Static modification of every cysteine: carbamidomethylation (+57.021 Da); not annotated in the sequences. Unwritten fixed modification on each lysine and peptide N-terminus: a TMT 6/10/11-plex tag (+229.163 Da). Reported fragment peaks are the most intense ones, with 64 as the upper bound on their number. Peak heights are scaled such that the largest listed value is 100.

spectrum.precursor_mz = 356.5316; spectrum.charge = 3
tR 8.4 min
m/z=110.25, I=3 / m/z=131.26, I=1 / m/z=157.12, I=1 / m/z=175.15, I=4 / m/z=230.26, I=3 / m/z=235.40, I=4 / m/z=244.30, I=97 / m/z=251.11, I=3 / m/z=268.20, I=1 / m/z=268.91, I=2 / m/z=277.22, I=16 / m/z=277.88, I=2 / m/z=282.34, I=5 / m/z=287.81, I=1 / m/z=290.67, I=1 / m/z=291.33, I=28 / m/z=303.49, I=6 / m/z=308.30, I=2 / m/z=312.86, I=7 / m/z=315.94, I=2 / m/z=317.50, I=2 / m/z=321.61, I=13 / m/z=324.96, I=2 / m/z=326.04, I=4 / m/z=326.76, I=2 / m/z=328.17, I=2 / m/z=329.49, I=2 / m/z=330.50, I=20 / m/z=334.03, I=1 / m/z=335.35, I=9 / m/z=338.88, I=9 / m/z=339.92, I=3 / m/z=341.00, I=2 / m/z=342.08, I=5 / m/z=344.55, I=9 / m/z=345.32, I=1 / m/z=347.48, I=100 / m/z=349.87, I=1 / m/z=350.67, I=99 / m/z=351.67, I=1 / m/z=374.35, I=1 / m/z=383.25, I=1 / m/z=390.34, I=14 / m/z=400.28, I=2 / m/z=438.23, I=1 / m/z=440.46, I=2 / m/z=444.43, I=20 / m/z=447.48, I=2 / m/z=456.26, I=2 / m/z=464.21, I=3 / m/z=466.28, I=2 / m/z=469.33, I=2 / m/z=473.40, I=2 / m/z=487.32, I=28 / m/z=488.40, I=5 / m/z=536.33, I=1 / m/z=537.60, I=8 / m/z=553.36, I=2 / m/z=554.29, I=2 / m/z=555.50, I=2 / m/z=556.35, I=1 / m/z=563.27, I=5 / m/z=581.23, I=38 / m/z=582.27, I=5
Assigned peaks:
175.15,y1 +R
390.34,y3 +SQ
487.32,y4 +P
244.30,y4++
312.86,y5++ +H
444.43,b2 +VD
581.23,b3 +H
291.33,b3++
447.48,b6++ +PSQ
553.36,a3
350.67,parent-H2O+++
110.25,H immonium
488.40,y4 isotope
582.27,b3 isotope
First choice: VDHPSQR, probability 0.98
Mods: only the fixed ones
Share of listed intensity explained: 56%
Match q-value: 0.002
Source protein: Leucine-rich repeat-containing protein 41 (Lrrc41, Q8K1C9)
Location: 552-558
Species: Mus musculus

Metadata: organism=Mus musculus. The peptides result from digestion with trypsin. Fragmentation method: CID. Low-resolution MS/MS; allow 0.5 m/z on fragment masses.